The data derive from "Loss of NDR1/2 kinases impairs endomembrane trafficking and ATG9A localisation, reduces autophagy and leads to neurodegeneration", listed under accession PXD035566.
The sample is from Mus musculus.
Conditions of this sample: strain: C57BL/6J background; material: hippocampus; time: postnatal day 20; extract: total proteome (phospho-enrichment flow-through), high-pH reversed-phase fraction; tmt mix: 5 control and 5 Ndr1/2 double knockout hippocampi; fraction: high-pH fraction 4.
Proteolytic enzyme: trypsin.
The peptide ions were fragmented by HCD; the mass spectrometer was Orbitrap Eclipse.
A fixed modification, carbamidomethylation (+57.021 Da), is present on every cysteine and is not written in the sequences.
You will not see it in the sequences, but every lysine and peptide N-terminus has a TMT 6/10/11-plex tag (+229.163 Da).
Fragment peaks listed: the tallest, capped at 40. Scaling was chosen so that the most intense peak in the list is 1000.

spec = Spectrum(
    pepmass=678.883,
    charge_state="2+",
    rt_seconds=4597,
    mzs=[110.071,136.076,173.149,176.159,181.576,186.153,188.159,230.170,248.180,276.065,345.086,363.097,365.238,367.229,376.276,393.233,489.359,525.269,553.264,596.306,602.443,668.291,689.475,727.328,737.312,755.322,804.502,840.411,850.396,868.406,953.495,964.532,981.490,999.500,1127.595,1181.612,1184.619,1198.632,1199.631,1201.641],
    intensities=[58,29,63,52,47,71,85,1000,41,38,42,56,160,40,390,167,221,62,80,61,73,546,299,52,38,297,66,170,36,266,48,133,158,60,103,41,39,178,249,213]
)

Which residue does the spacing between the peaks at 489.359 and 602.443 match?
For a gap of 113.084, the match is leucine or isoleucine (L/I), with residue mass 113.084.

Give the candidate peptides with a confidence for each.
YCDSLLK (confident, 99%)

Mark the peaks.
230.17 whole tag, 668.29 b3, 376.28 y1, 689.48 y4, 755.32 b4, 868.41 b5, 489.36 y2, 840.41 a5, 393.23 b1, 365.24 a1, 981.49 b6, 964.53 y6, 553.26 b2, 602.44 y3, 804.50 y5, 525.27 a2, 363.10 internal CDS, 727.33 a4, 953.50 a6, 345.09 internal CDS-18, 276.07 internal CD, 737.31 b4-18, 850.40 b5-18, 136.08 immonium Y

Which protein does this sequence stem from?
Cullin-1 (Cul1, Q9WTX6), residues 425 to 431.

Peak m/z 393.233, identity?
m/z 393.233 represents b1, namely the first residue (Y), charge 1+.